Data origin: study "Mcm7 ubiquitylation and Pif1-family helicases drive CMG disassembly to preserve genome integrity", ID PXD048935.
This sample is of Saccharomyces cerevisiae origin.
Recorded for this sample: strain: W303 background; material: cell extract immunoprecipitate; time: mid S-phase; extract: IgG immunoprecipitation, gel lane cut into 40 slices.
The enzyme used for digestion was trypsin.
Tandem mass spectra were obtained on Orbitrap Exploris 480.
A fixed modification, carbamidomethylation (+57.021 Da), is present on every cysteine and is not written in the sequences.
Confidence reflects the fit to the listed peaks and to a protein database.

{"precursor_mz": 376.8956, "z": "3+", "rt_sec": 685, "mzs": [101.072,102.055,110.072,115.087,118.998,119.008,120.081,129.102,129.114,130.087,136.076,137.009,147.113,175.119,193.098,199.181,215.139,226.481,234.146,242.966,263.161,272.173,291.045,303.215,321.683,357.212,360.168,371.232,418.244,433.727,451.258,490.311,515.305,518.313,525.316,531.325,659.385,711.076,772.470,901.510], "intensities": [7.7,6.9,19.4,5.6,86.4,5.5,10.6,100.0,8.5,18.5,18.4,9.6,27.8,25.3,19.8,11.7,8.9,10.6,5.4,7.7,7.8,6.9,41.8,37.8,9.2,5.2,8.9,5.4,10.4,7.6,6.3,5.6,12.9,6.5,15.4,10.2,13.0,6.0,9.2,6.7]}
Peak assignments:
- y1, 175.12
- y2, 303.22
- y3, 418.24
- y4, 531.33
- y5, 659.39
- y6, 772.47
- y7, 901.51
- y7²⁺, 451.26
- y8²⁺, 515.31
- b3, 357.21
- y5-NH3²⁺, 321.68
- int. KEL, 371.23
- immonium Q, 101.07
- immonium E, 102.06
- immonium R, 129.11
Sequence: VKELQLDKR (confidence 99%)
Modifications: none
Elemental formula: C49H89N15O15
Calculated mass: 1127.6663 Da
Precursor mass error: -1.1 ppm
Explained intensity: 27%
Cleavages seen: 8 of 8
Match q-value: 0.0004
Organism: Saccharomyces cerevisiae
Neutral mass: 1127.665 Da